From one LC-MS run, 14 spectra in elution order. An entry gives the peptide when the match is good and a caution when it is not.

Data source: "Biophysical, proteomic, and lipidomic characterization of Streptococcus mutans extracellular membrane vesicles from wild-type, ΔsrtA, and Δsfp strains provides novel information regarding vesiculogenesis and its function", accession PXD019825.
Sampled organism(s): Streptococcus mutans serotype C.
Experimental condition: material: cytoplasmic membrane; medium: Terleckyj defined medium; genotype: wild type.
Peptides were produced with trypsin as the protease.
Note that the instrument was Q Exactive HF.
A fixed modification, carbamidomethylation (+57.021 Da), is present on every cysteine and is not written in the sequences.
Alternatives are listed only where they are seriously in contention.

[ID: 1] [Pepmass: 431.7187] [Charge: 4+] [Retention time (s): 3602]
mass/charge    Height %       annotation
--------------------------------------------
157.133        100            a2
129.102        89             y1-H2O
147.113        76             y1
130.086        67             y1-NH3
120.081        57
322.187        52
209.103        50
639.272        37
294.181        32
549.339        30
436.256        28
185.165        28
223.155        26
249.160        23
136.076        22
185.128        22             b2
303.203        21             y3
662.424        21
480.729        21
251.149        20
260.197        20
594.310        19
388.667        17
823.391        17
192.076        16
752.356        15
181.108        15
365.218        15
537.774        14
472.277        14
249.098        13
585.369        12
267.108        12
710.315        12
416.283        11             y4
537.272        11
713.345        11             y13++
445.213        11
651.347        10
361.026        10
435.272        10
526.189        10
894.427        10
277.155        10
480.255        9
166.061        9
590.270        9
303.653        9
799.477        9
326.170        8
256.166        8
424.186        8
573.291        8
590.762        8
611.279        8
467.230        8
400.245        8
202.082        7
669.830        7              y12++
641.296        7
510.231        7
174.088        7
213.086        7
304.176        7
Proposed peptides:
1) AINSGDIKDLNELGVK and a calcium ion in place of two protons (+37.947 Da), position not fixed by the fragments: low, 40%

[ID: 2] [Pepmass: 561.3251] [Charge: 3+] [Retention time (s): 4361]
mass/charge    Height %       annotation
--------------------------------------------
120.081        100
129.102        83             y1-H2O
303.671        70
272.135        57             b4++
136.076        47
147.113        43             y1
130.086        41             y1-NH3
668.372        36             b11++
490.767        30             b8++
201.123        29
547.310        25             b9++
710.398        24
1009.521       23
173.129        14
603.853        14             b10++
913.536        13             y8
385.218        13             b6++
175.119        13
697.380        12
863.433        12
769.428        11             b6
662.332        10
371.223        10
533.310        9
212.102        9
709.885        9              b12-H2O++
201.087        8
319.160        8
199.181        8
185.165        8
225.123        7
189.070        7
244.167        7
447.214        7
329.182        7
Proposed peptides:
1) RRN(+0.98)DLIPNLLETVK: high, 95%
Modified residues: deamidation on N3
Share of listed intensity explained: 45%
From protein: LemA family protein (lemA, Q93D94)
Location: 44-57

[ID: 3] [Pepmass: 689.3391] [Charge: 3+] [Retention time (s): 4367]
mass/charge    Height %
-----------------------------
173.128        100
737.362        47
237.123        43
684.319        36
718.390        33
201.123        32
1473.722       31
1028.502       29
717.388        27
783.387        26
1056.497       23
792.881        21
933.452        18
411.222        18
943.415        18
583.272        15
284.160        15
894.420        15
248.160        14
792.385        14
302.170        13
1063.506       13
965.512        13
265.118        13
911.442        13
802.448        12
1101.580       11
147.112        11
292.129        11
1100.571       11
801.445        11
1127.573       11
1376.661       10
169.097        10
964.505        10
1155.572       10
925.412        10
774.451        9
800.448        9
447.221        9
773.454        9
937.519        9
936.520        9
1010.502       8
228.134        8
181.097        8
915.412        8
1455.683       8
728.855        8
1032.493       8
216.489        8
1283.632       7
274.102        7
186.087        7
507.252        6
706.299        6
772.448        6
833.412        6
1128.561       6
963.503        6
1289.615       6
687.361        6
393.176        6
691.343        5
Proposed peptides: no peptide assigned

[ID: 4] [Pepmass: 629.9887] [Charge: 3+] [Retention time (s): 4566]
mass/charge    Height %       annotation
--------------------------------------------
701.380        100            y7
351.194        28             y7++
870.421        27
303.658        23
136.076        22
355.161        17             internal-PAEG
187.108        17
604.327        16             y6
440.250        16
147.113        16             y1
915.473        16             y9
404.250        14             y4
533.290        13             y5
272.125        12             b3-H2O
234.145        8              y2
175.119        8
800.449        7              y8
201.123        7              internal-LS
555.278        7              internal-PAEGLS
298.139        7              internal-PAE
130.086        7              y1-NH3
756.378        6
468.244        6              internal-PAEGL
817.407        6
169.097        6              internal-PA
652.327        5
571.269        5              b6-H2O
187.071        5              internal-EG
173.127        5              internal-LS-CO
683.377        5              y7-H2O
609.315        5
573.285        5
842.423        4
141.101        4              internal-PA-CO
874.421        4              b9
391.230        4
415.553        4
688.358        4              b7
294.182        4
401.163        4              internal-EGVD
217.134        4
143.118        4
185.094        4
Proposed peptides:
1) STTGIEVEGVDVPAEGLSK: very high, 99%
Modified residues: none
Share of listed intensity explained: 66%
From protein: Phenylalanine--tRNA ligase beta subunit (pheT, Q8CWX2)
Location: 26-44

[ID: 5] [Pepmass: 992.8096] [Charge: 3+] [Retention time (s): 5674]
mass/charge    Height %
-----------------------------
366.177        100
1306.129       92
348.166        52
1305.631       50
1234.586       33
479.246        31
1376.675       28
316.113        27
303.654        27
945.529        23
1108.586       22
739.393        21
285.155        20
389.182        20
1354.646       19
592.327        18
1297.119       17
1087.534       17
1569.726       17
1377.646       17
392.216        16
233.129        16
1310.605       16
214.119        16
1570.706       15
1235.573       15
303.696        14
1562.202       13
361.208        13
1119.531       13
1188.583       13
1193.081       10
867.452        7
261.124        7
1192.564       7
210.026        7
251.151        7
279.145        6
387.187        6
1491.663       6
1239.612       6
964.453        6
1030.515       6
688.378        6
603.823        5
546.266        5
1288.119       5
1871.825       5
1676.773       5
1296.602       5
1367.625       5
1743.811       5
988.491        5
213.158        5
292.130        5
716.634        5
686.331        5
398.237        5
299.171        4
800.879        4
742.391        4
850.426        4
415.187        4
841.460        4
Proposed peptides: none found

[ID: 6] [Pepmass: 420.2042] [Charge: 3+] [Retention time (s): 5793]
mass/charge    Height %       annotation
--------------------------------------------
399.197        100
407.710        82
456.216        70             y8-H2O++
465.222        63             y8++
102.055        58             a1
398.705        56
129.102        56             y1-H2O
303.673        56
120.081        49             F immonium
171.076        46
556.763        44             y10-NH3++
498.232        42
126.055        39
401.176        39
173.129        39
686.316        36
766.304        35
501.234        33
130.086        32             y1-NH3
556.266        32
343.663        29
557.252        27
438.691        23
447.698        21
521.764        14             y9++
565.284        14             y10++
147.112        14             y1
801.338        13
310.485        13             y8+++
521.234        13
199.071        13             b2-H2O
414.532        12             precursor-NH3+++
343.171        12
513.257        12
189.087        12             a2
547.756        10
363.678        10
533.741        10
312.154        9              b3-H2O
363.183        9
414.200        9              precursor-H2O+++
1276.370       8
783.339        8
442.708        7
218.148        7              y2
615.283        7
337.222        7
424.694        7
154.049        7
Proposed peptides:
1) ESLDAILNFAK, carrying a calcium ion in place of two protons (+37.947 Da) at an undetermined site: high, 90%
From protein: Protein translocase subunit SecA (secA, Q8DSF0)
Location: 652-662

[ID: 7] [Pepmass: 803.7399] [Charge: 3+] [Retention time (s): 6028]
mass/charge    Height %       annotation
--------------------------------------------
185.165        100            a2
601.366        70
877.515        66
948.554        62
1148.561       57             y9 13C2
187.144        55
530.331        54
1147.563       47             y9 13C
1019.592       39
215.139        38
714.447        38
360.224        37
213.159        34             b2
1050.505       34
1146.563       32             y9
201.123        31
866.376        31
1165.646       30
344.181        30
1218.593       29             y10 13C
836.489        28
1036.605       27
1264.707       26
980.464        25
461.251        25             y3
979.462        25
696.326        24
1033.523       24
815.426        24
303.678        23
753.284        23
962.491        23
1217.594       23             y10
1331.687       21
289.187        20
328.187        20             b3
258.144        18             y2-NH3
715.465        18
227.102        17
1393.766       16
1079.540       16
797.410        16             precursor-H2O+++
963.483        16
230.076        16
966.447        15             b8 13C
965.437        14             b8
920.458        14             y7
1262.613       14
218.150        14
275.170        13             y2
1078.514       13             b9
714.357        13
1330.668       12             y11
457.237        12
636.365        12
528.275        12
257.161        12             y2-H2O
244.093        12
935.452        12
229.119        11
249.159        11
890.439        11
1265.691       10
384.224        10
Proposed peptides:
1) IVDAWNEHLIAPEMNTLWQK at M+1: high, 85%
Modified residues: none
Share of listed intensity explained: 30%

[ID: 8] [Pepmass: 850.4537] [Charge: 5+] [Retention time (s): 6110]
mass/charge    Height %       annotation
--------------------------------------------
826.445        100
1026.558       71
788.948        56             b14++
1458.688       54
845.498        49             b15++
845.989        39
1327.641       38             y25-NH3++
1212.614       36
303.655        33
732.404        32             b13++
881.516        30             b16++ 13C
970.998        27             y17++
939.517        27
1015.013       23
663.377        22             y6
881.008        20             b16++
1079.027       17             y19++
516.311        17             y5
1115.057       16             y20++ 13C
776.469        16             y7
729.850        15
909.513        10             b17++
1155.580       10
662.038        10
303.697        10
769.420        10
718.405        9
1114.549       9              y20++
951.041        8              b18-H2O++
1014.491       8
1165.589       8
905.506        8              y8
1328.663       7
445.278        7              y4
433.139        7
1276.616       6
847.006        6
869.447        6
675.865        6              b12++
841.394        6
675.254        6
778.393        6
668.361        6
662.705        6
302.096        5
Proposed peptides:
1) LIEHLLAHHTQGLLLAGTTAESPTLTHDEELELFAAVQK at M+1: high, 90%
Modified residues: none
Share of listed intensity explained: 42%
From protein: 4-hydroxy-tetrahydrodipicolinate synthase (dapA, Q8DUE5)
Location: 33-71

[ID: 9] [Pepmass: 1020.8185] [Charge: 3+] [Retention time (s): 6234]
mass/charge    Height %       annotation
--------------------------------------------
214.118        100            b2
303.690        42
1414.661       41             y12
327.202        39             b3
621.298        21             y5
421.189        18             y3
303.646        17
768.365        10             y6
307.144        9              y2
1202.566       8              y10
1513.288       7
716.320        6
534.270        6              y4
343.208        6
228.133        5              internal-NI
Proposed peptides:
1) VNIIN(+0.98)GNGYYNM(+15.99)FKPDGTYLFSINCK at M+1: very low, 30%
2) VNIINGN(+0.98)GYYNM(+15.99)FKPDGTYLFSINCK at M+1: very low, 30%
3) VNIINGNGYYNM(+15.99)FKPDGTYLFSINCK at M+2: very low, 25%
4) VNIINGNGYYN(+0.98)M(+15.99)FKPDGTYLFSINCK at M+1: very low, 5%
The 1 Da shift has two readings: isotope or deamidation.
From protein: Mid-cell-anchored protein Z (mapZ, A0AAX1JZV0)
Location: 504-529

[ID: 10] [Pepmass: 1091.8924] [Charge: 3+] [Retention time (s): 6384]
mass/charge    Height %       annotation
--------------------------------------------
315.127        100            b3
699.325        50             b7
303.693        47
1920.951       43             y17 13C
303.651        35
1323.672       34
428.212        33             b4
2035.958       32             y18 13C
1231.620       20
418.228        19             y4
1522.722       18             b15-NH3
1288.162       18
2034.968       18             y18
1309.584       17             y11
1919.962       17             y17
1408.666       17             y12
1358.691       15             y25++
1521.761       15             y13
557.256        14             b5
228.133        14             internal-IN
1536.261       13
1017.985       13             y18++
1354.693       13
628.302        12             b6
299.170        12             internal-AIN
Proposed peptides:
1) GEQLEAAINALKN(+0.98)GEVLLVENTRFEDVDGK at M+1: high, 90%
Modified residues: deamidation on N13
Share of listed intensity explained: 72%
From protein: Phosphoglycerate kinase (pgk, Q8DVV2)
Location: 97-126

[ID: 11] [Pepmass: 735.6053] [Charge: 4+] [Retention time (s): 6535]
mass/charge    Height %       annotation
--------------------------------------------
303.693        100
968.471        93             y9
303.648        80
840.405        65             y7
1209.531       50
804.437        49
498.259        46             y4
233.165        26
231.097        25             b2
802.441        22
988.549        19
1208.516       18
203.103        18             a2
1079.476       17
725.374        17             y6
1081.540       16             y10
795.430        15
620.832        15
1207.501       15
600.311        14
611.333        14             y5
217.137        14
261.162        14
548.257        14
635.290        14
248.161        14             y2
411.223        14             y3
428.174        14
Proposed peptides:
1) TEWTSIFSGLDSDKYQIGAN(+0.98)NISYTK: moderate, 70%
2) TEWTSIFSGLDSDKYQIGANN(+0.98)ISYTK: very low, 20%
The site of the modification is ambiguous.

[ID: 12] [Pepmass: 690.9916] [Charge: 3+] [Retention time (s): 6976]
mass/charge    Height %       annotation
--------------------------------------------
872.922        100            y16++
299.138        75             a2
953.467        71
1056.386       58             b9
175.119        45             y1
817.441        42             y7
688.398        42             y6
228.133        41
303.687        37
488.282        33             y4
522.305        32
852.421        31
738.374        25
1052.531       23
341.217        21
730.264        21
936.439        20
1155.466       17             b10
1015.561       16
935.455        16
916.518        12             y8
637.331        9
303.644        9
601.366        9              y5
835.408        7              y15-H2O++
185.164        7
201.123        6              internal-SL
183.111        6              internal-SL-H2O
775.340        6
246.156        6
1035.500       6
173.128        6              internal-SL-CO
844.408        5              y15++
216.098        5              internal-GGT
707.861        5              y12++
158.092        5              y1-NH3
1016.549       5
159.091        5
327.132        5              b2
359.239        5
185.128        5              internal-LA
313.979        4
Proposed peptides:
1) YYGGTDYVDVVESLAIER with a sodium ion in place of a proton (+21.982 Da); the site is not settled: high, 90%
From protein: Serine hydroxymethyltransferase (glyA, Q8DU67)
Location: 64-81

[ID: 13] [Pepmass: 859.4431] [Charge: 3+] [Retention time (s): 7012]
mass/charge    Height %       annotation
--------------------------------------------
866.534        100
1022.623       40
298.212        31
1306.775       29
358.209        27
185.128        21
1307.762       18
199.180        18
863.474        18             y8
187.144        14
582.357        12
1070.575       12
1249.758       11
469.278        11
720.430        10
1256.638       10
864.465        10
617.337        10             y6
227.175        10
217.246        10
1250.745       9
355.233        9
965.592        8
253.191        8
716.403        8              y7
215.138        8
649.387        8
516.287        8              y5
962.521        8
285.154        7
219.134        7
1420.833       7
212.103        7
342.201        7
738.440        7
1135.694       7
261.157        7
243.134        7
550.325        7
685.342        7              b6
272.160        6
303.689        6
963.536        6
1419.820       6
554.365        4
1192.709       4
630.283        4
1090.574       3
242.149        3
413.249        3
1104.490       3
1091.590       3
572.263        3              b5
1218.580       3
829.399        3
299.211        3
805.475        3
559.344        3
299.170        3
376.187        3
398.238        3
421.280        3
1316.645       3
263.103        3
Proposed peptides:
1) AEIEEILSANSQEAQVFVTGNIGR at M+1: moderate, 75%

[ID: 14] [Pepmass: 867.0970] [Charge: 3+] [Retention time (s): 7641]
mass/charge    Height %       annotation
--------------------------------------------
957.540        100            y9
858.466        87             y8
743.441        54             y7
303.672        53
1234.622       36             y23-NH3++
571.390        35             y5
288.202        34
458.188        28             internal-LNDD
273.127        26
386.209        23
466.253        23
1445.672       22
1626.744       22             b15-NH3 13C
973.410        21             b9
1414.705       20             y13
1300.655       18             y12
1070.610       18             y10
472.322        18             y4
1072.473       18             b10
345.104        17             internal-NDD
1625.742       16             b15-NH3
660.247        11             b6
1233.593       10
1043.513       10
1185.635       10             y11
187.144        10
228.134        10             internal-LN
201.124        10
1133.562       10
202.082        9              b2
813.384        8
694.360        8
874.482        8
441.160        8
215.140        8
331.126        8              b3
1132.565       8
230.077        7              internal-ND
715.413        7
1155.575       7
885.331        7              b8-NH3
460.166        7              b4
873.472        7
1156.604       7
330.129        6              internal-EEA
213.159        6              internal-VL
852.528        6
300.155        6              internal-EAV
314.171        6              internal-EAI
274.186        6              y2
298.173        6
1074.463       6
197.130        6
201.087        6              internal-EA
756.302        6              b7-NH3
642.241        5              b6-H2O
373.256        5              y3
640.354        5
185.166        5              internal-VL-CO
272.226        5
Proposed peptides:
1) NSEEEAIEAVLNDDIVDGDVVVVR: very high, 99%
Modified residues: none
Share of listed intensity explained: 65%
From protein: Dihydroxy-acid dehydratase (ilvD, Q8DRT7)
Location: 417-440